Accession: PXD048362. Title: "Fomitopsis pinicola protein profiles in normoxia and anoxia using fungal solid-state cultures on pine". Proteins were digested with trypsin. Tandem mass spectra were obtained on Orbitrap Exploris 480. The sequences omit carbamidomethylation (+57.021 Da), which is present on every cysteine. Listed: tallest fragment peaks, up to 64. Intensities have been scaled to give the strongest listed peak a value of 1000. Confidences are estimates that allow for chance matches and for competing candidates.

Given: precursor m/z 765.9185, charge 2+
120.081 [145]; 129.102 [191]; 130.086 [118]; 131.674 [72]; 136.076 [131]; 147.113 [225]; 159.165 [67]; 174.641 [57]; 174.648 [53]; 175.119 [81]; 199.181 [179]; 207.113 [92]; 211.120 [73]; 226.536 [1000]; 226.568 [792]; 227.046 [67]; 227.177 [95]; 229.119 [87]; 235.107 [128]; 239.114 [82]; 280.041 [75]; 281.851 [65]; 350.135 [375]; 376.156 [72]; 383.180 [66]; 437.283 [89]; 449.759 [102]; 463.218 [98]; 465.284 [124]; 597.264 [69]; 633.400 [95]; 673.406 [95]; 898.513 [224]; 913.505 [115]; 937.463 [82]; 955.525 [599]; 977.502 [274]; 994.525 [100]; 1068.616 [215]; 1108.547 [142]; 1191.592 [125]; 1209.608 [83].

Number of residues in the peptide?
Peptide length = 14 residues.

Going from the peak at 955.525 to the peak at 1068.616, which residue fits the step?
The spacing comes out at 113.091. That corresponds to leucine or isoleucine (L/I), residue mass 113.084.

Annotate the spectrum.
175.119 y1, 673.406 y6, 898.513 y8, 449.759 y8²⁺, 955.525 y9, 1068.616 y10, 235.107 b2, 350.135 b3, 463.218 b4, 207.113 a2, 136.076 Imm-Y

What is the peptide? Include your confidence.
AYDLLGPQGLQVTR
Confidence: near certain, 99%

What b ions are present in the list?
b2, b3 and b4.

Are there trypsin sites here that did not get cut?
No missed cleavages.

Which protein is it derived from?
J domain-containing protein (FOMPIDRAFT_160083, S8E203, Fomitopsis schrenkii), residues 83 to 96.

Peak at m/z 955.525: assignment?
You are looking at y9 at m/z 955.525, which corresponds to the last 9 residues (GPQGLQVTR), charge 1+.